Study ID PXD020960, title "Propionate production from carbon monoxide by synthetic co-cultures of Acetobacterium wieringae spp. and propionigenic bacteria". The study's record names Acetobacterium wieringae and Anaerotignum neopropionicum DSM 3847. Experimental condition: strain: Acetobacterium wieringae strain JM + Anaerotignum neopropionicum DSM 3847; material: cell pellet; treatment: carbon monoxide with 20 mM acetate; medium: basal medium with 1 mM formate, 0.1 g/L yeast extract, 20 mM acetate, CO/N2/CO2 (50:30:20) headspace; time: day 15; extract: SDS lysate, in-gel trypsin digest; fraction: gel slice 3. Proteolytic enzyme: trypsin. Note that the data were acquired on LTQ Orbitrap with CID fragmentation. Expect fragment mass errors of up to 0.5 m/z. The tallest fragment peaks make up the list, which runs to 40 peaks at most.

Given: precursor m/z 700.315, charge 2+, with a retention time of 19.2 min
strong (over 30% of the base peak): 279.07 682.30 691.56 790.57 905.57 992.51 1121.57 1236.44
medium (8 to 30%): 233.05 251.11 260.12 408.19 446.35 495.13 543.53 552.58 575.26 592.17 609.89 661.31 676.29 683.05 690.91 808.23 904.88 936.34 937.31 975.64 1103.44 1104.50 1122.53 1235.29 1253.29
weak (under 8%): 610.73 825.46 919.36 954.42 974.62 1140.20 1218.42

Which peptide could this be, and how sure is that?
YDESDNTESVIK, 0.99

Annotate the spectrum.
260.12 is y2, 446.35 is y4, 575.26 is y5, 676.29 is y6, 790.57 is y7, 905.57 is y8, 992.51 is y9, 1121.57 is y10, 1236.44 is y11, 279.07 is b2, 408.19 is b3, 495.13 is b4, 825.46 is b7, 954.42 is b8, 1140.20 is b10, 1253.29 is b11, 974.62 is y9-H2O, 1103.44 is y10-H2O, 1218.42 is y11-H2O, 592.17 is b5-H2O, 808.23 is b7-NH3, 936.34 is b8-H2O, 937.31 is b8-NH3, 251.11 is a2, 609.89 is y11-H2O²⁺ or b5, 691.56 is p-H2O²⁺, 1122.53 is y10 M+1

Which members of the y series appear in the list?
y2, y4, y5, y6, y7, y8, y9, y10 and y11.

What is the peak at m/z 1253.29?
The annotation at m/z 1253.29 is b11, which stands for the first 11 residues (YDESDNTESVI), charge 1+.